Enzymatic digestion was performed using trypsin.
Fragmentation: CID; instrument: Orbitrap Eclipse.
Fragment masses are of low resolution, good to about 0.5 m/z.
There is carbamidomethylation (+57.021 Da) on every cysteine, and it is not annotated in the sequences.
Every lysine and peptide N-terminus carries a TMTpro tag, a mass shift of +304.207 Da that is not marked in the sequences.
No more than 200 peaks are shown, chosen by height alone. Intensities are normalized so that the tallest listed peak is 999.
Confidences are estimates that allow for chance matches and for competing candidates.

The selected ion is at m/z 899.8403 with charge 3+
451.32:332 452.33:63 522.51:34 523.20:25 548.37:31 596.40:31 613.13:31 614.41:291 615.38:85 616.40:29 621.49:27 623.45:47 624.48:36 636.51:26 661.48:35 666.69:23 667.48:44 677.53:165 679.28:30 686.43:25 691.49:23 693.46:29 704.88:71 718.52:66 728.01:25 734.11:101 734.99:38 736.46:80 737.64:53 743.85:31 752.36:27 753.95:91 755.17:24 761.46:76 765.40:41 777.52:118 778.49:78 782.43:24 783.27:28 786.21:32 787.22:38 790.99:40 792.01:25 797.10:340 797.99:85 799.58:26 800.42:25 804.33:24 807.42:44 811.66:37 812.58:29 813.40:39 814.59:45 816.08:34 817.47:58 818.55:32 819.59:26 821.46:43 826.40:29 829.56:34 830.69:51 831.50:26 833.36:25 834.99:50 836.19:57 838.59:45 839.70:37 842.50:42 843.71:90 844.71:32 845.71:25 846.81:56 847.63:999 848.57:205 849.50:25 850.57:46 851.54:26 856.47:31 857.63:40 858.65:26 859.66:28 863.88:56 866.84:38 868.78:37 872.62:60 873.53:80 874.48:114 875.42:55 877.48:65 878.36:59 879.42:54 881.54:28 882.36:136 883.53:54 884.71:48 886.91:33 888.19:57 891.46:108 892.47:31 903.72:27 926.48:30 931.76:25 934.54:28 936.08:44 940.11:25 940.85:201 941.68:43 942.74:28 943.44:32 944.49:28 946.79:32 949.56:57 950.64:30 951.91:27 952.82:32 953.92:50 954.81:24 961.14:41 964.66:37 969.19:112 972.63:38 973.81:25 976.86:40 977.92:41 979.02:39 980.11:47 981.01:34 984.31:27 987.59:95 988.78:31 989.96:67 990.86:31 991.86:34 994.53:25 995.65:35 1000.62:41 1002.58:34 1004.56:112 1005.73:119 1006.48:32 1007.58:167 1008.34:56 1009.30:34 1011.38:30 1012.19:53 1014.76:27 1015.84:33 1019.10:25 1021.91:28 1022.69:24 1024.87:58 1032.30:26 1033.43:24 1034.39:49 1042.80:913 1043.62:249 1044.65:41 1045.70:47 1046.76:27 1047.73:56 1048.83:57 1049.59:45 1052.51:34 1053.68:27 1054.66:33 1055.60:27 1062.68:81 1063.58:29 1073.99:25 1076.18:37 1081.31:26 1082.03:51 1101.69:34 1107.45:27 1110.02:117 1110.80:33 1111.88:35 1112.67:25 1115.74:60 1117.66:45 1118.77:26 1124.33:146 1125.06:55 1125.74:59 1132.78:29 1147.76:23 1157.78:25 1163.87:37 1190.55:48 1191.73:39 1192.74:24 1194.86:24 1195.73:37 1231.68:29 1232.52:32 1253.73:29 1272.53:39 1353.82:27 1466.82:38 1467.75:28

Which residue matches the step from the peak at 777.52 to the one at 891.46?
The gap is 113.94, which matches asparagine (N), residue mass 114.04.

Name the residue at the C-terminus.
Lysine [K].

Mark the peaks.
451.32 [y1 +K] | 614.41 [y2 +Y] | 777.52 [y3 +Y] | 891.46 [y4 +N] | 1004.56 [y5 +I] | 1117.66 [y6 +L] | 1231.68 [y7 +N] | 969.19 [y13++] | 761.46 [b4] | 949.56 [b6 +ST] | 1062.68 [b7 +L] | 1353.82 [b9 +QY] | 677.53 [b9++] | 1466.82 [b10 +L] | 734.11 [b10++] | 847.63 [b12++ +NL] | 1042.80 [b15++ +INY] | 1124.33 [b16++ +Y] | 874.48 [y4-NH3] | 987.59 [y5-NH3] | 452.33 [y1 M+1] | 615.38 [y2 M+1] | 875.42 [y4-NH3 M+1] | 892.47 [y4 M+1] | 950.64 [b6 M+1] | 988.78 [y5-NH3 M+1] | 1063.58 [b7 M+1] | 1118.77 [y6 M+1] | 1467.75 [b10 M+1]

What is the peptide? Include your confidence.
EDVISTLQYLNLINYYK (prob. 99%)

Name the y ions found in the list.
y1, y2, y3, y4, y5, y6, y7 and y13.

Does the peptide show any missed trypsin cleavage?
No missed cleavages.

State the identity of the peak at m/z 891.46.
The ion at m/z 891.46 is y4, corresponding to the last 4 residues (NYYK), charge 1+.

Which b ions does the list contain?
b4, b6, b7, b9, b10, b12, b15 and b16.